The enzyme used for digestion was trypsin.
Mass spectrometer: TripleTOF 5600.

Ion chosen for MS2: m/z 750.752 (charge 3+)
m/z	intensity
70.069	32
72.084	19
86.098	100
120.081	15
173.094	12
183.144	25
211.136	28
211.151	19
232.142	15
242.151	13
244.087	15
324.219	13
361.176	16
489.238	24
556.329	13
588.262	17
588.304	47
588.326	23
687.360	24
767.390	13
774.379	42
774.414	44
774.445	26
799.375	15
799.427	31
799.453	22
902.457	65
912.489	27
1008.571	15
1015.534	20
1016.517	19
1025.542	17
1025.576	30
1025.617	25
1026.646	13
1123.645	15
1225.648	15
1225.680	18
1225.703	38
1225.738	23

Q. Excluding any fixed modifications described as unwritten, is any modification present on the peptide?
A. No, none to report.

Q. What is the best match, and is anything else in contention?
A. KISNIQDILPLLQSVVQEGR
How sure: almost certain

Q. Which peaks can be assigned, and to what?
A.
- 232.142: y2 +GR
- 361.176: y3 +E
- 489.238: y4 +Q
- 588.304: y5 +V
- 687.360: y6 +V
- 774.414: y7 +S
- 902.457: y8 +Q
- 1015.534: y9 +L
- 1225.680: y11 +PL
- 556.329: b5
- 799.427: b7 +QD
- 912.489: b8 +I
- 1025.617: b9 +L
- 1008.571: b9-NH3
- 242.151: internal IQ
- 244.087: internal QD
- 72.084: imm V
- 86.098: imm L/I

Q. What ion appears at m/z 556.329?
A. The annotation at m/z 556.329 is b5, which stands for the first 5 residues (KISNI), charge 1+.

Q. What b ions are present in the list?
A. b5, b7, b8 and b9.

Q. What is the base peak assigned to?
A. That peak, m/z 86.098, is imm L/I: the immonium ion of leucine or isoleucine.